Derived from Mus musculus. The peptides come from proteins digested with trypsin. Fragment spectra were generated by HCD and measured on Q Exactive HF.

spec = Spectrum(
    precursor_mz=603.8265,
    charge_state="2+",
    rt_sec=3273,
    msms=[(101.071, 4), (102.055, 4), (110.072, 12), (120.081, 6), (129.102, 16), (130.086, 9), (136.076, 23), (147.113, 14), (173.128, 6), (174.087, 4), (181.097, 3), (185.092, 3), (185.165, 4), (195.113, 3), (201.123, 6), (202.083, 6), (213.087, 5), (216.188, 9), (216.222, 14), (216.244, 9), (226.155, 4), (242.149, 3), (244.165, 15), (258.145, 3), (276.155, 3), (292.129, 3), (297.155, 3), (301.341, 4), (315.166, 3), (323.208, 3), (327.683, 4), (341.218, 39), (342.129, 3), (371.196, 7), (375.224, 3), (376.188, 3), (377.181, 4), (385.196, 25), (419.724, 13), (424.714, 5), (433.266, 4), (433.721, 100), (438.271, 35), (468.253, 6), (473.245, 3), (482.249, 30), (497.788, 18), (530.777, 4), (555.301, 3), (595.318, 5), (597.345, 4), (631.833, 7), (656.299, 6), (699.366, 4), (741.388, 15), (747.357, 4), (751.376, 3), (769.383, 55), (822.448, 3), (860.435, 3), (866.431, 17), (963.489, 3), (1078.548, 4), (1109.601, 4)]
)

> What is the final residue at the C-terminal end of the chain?
Residue: lysine (K).

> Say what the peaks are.
147.11	y1 +K
244.17	y2 +P
341.22	y3 +P
438.27	y4 +P
433.27	y8++
497.79	y9++ +E
1109.60	y10 +D
555.30	y10++
213.09	b2 +PD
342.13	b3 +E
656.30	b6 +ARS
769.38	b7 +L
385.20	b7++
866.43	b8 +P
433.72	b8++
963.49	b9 +P
482.25	b9++
530.78	b10++ +P
129.10	y1-H2O
130.09	y1-NH3
226.16	y2-H2O
323.21	y3-H2O
751.38	b7-H2O
376.19	b7-H2O++
424.71	b8-H2O++
473.25	b9-H2O++
185.09	a2
741.39	a7
595.32	precursor-NH3++
173.13	int SL-CO
195.11	int PP
201.12	int SL
102.06	imm E

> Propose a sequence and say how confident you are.
PDEARSLPPPK [0.99]

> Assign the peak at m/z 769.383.
Peak m/z 769.383 -> b7: the first 7 residues (PDEARSL), charge 1+.

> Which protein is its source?
NADH dehydrogenase [ubiquinone] 1 subunit C2 (Ndufc2, Q9CQ54), residues 15 to 25.

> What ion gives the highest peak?
What appears at m/z 433.721 is b8++, namely the first 8 residues (PDEARSLP), charge 2+.